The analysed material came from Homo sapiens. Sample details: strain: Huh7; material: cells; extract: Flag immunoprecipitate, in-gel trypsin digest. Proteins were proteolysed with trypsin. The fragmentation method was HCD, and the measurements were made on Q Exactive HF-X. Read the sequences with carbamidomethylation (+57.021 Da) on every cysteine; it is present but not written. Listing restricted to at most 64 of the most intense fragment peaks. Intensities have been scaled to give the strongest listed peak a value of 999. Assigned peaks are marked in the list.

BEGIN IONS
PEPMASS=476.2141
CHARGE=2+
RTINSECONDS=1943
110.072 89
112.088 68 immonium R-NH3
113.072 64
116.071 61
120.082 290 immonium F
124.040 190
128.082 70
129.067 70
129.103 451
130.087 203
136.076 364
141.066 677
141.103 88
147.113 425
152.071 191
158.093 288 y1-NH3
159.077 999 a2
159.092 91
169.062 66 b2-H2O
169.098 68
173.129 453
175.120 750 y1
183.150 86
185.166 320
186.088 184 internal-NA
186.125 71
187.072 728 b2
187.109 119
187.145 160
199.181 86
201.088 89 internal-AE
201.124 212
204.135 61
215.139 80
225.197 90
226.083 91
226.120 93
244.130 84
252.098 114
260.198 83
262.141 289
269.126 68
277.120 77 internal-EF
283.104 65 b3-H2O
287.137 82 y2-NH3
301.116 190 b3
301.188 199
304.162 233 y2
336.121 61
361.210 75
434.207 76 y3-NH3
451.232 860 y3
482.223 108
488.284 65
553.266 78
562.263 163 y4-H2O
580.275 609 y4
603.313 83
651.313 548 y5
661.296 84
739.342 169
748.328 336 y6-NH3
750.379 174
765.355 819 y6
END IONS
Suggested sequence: GENAEFER (secure)
Chemical formula: C39H58N12O16
Calculated monoisotopic mass: 950.4094 Da
Mass error: +4.5 ppm
Bond coverage: 6 of 7
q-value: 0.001
Residues whose order the peaks leave open: G1-E2